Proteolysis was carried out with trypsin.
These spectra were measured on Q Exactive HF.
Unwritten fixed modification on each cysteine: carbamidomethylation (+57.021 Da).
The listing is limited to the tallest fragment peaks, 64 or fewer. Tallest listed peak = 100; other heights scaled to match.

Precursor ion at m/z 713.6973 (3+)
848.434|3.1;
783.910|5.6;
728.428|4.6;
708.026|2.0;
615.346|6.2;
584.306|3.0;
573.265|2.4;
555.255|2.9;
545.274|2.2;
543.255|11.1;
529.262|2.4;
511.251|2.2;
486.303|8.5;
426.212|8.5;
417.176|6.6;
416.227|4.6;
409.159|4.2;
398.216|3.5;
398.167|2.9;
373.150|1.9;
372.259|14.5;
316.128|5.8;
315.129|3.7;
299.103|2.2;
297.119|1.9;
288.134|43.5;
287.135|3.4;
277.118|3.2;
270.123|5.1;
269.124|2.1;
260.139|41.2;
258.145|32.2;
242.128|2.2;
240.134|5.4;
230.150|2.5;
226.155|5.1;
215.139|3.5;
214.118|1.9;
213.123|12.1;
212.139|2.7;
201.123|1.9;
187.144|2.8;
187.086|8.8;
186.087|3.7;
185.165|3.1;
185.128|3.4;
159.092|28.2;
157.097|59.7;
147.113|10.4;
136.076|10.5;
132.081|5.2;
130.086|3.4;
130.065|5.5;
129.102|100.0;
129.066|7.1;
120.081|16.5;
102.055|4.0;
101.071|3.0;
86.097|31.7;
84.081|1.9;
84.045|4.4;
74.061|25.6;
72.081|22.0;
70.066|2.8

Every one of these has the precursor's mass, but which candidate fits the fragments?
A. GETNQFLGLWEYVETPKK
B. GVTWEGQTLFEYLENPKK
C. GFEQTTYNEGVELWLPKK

Option B: GVTWEGQTLFEYLENPKK. Matches (b and y ions) = 3 for A, 12 for B and 3 for C.

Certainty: 99%
Peaks accounted for: 70.066 [Imm-P]; 72.081 [Imm-V]; 74.061 [y1++]; 84.045 [Imm-E-H2O]; 84.081 [Imm-K-NH3]; 86.097 [Imm-L/I]; 101.071 [Imm-Q]; 102.055 [Imm-E]; 120.081 [Imm-F]; 129.102 [a2]; 130.086 [y1-NH3]; 136.076 [Imm-Y]; 147.113 [y1]; 157.097 [b2]; 159.092 [Imm-W]; 186.087 [int(GQ)]; 187.144 [int(TL-CO)]; 201.123 [int(VT)]; 215.139 [int(TL)]; 226.155 [int(PK)]; 230.150 [a3]; 240.134 [b3-H2O]; 258.145 [b3]; 260.139 [int(TW-CO)]; 269.124 [int(GQT-H2O)]; 270.123 [int(TW-H2O)]; 277.118 [int(FE)]; 287.135 [int(GQT)]; 288.134 [int(TW)]; 297.119 [int(EGQ-H2O)]; 315.129 [int(EGQ)]; 316.128 [int(WE)]; 372.259 [y3]; 373.150 [int(WEG)]; 417.176 [int(TWE)]; 426.212 [b4-H2O]; 486.303 [y4]; 545.274 [a5]; 555.255 [b5-H2O]; 573.265 [b5]; 584.306 [y9++]; 615.346 [y5]; 708.026 [p-NH3+++]; 728.428 [y6]; 783.910 [y13++]; 848.434 [y14++]